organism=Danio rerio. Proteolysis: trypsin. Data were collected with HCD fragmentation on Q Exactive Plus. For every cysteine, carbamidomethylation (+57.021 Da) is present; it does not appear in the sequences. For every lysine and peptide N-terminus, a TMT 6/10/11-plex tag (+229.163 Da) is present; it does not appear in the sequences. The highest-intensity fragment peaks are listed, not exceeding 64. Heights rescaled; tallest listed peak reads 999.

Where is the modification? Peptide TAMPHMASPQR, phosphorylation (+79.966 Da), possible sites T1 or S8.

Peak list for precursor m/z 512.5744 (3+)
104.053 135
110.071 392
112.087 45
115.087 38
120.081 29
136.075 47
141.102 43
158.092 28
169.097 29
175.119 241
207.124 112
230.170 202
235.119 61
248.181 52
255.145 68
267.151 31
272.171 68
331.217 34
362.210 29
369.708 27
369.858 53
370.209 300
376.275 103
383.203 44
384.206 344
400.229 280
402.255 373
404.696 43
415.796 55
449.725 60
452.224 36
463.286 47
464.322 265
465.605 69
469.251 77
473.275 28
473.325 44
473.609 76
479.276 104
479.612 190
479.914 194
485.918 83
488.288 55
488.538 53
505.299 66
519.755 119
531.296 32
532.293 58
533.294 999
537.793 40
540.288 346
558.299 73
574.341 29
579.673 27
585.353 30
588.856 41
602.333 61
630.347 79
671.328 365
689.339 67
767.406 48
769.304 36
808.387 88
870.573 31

S8, not T1, is consistent with b5++ at 384.206, b2 at 402.255 and b3 at 533.294. The modification is located at S8, i.e. TAMPHMAS[Phospho]PQR.

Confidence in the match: 95%
Peak labels: 104.053: imm M; 110.071: imm H; 112.087: imm R-NH3; 158.092: y1-NH3; 175.119: y1; 207.124: internal PH-CO; 230.170: intact tag; 235.119: internal PH; 331.217: b1; 383.203: y3-NH3; 384.206: b5++; 400.229: y3; 402.255: b2; 404.696: y7-H3PO4++; 449.725: b6++; 469.251: y4-H3PO4; 479.914: prec-H3PO4+++; 505.299: a3; 519.755: b8-H3PO4++; 533.294: b3; 540.288: y5-H3PO4; 630.347: b4; 671.328: y6-H3PO4; 767.406: b5; 769.304: y6; 808.387: y7-H3PO4